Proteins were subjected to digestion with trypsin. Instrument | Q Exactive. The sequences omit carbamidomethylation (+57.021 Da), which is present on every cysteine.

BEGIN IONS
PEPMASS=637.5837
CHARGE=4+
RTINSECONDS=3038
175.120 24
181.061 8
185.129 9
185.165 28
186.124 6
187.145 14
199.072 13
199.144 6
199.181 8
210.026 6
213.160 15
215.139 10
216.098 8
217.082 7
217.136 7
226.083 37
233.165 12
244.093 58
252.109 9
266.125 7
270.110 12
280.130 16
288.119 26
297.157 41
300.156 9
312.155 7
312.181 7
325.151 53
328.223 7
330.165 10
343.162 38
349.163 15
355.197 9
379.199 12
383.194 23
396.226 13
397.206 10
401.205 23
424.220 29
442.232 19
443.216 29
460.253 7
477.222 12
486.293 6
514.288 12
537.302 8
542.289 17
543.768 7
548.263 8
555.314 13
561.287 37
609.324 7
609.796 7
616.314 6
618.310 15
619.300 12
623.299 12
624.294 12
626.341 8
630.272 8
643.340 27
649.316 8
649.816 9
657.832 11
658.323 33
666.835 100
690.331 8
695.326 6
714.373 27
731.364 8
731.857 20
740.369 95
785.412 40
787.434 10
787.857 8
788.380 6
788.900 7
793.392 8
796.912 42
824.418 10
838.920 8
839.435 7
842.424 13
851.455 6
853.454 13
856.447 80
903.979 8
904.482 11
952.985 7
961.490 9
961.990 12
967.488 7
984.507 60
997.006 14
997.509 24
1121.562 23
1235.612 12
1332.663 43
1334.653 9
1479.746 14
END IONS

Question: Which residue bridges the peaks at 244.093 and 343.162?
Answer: Between the peaks lies a gap of 99.069, matching valine (V), for which the residue mass is 99.068.

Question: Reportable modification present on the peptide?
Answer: No, none.

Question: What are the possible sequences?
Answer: ENVVIADTLIFPNHQAAATVMHR (0.99)

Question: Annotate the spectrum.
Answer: y1 at 175.120, int(IA) at 185.129, int(VI-CO) at 185.165, int(TL-CO) at 187.145, int(DT-H2O) at 199.072, int(VV) at 199.144, int(VI) at 213.160, int(TL) at 215.139, a2 at 216.098, int(DT) at 217.082, b2-H2O at 226.083, b2 at 244.093, int(NH) at 252.109, int(HQ) at 266.125, int(ADT-H2O) at 270.110, int(ADT) at 288.119, int(IAD) at 300.156, int(DTL-H2O) at 312.155, y2 at 312.181, b3-H2O at 325.151, int(TLI) at 328.223, int(DTL) at 330.165, b3 at 343.162, int(PNH) at 349.163, int(IADT) at 401.205, b4-H2O at 424.220, b4 at 442.232, y3 at 443.216, int(PNHQ) at 477.222, b5-H2O at 537.302, y4 at 542.289, int(PNHQA) at 548.263, b5 at 555.314, y10++ at 561.287, b6-NH3 at 609.324, y11-NH3++ at 609.796, y11++ at 618.310, int(PNHQAA) at 619.300, y5 at 643.340, y12-H2O++ at 657.832, y12-NH3++ at 658.323, y12++ at 666.835, y6 at 714.373, y13-H2O++ at 731.364, y13-NH3++ at 731.857, y13++ at 740.369, y7 at 785.412, y14++ at 796.912, b8-H2O at 824.418, b8 at 842.424, y15++ at 853.454, y8 at 856.447, y16++ at 903.979, y16++ iso1 at 904.482, y17++ at 961.490, y17++ iso1 at 961.990, y9-NH3 at 967.488, y9 at 984.507, y18++ at 997.006, y18++ iso1 at 997.509, y10 at 1121.562, y11 at 1235.612, y12 at 1332.663, y13 at 1479.746

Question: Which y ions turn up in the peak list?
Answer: y1, y2, y3, y4, y5, y6, y7, y8, y9, y10, y11, y12, y13, y14, y15, y16, y17 and y18.

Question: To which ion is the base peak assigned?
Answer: m/z 666.835 corresponds to y12++, i.e. the last 12 residues (PNHQAAATVMHR), charge 2+.